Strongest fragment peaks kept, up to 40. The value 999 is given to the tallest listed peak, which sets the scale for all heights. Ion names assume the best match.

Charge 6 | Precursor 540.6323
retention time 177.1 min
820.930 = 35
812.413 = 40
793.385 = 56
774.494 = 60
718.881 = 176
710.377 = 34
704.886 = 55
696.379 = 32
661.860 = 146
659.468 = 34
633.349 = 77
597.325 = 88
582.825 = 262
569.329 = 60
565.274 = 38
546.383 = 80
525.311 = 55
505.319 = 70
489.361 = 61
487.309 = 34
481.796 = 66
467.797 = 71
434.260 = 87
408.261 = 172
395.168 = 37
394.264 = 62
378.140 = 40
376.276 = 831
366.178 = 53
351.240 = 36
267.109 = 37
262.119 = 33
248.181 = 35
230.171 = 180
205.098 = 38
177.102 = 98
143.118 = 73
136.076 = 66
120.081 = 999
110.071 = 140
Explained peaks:
376.276,y1 +K[+229.1629]
489.361,y2 +I
546.383,y3 +G
659.468,y4 +L
774.494,y5 +D
351.240,b2^2 +[+229.1629]-K[+229.1629]N
408.261,b3^2 +N
481.796,b4^2 +F
525.311,b5^2 +S
582.825,b6^2 +D
633.349,b7^2 +T
661.860,b8^2 +G
718.881,b9^2 +N
820.930,b11^2 +FG
812.413,b11-NH3^2
177.102,int(FG-CO)
205.098,int(FG)
262.119,int(NF)
267.109,int(EH)
366.178,int(HID)
395.168,int(QEH)
110.071,H immonium
120.081,F immonium
230.171,tag ion
Possible peptides:
  [+229.1629]-K[+229.1629]NNFSDTGNFGFGIQEHIDLGIK[+229.1629] (0.99)
Modified residues: a TMT 6/10/11-plex tag on the N-terminus, a TMT 6/10/11-plex tag on K1 and a TMT 6/10/11-plex tag on K23; Mass error: +3.4 ppm; Share of listed intensity explained: 81%; Bonds covered: 14 of 22; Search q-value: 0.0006; Protein match: Large ribosomal subunit protein uL5 (Rpl11, Q9CXW4); Residues: 96-118; Taxon: Mus musculus

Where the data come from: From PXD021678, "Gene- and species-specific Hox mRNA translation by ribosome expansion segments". Source organism: Mus musculus. Sample conditions: strain: C3H/10T1/2; material: cell lysate; extract: 4xS1m aptamer RNA pulldown, RNase A eluate. The proteins were cleaved with trypsin. Run on LTQ Orbitrap Elite, fragmented with HCD.